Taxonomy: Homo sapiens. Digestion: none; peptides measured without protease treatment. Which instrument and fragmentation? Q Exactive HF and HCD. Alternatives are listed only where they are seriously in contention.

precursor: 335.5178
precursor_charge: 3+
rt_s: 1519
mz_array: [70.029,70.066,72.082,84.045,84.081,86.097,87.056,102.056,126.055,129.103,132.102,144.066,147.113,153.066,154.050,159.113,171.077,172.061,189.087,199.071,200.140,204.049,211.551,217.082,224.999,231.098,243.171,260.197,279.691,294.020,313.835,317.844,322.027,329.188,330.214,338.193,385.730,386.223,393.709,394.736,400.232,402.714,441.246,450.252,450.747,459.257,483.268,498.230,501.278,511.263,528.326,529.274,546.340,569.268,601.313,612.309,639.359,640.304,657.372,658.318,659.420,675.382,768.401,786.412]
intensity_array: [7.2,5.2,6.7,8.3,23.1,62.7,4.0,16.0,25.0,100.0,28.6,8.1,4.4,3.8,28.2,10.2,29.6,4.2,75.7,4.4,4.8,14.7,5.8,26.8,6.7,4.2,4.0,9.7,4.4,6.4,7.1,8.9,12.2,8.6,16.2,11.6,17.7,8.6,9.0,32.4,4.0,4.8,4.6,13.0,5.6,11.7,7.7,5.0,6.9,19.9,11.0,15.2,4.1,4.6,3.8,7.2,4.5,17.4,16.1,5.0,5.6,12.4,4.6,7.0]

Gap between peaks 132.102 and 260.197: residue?
The residue mass of lysine (K) is 128.095, which matches the gap of 128.095.

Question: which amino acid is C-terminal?
It is leucine or isoleucine (L/I).

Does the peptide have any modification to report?
The answer is no.

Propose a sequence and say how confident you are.
SEETRAAKL
P(correct): 99%

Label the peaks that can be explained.
| m/z | ion |
|---|---|
| 84.045 | imm E-H2O |
| 84.081 | imm K-NH3 |
| 86.097 | imm L/I |
| 102.056 | imm E |
| 132.102 | y1 |
| 189.087 | a2 |
| 199.071 | b2-H2O |
| 217.082 | b2 |
| 243.171 | y2-NH3 |
| 260.197 | y2 |
| 279.691 | y5^2+ |
| 330.214 | y6^2+ |
| 385.730 | y7-H2O^2+ |
| 386.223 | y7-NH3^2+ |
| 394.736 | y7^2+ |
| 400.232 | internal TRAA |
| 450.252 | y8-H2O^2+ |
| 450.747 | y8-NH3^2+ |
| 459.257 | y8^2+ |
| 659.420 | y6 |

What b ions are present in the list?
b2.